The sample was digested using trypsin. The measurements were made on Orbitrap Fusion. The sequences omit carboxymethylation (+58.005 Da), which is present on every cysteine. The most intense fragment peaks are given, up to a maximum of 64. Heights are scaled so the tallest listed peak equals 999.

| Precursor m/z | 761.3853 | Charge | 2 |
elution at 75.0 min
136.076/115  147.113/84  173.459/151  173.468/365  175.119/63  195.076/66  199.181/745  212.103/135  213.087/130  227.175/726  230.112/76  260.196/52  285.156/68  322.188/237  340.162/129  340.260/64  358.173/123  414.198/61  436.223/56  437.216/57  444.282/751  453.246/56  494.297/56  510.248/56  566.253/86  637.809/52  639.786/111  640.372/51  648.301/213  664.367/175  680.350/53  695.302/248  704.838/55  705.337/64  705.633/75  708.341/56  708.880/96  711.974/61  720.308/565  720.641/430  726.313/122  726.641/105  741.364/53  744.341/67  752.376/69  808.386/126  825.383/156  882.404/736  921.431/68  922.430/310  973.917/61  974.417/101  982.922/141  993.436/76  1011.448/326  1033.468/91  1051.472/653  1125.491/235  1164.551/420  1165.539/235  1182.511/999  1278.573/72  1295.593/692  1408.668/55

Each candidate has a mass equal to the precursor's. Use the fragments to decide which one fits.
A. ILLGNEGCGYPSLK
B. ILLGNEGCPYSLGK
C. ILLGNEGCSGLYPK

The answer is A. Matched b and y ion counts: 16 for A, 14 for B and 14 for C.

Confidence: high, 99%
Peak identities: 147.113 [y1], 260.196 [y2], 444.282 [y4], 664.367 [y6], 825.383 [y7], 882.404 [y8], 1011.448 [y9], 1125.491 [y10], 1182.511 [y11], 1295.593 [y12], 648.301 [y12²⁺], 1408.668 [y13], 704.838 [y13²⁺], 227.175 [b2], 340.260 [b3], 640.372 [b6], 993.436 [y9-H2O], 1278.573 [y12-NH3], 639.786 [y12-NH3²⁺], 494.297 [b5-NH3], 199.181 [a2], 752.376 [precursor-H2O²⁺], 285.156 [int(LGN)], 414.198 [int(LGNE)], 136.076 [Y immonium], 705.337 [y13²⁺ M+1]
Looks chimeric with: AGTQIENIEEDFR [z=2] - 175.119 [y1], 230.112 [b3], 322.188 [y2], 358.173 [b4], 437.216 [y3], 566.253 [y4], 695.302 [y5], 808.386 [y6], 922.430 [y7], 1051.472 [y8], 1164.551 [y9]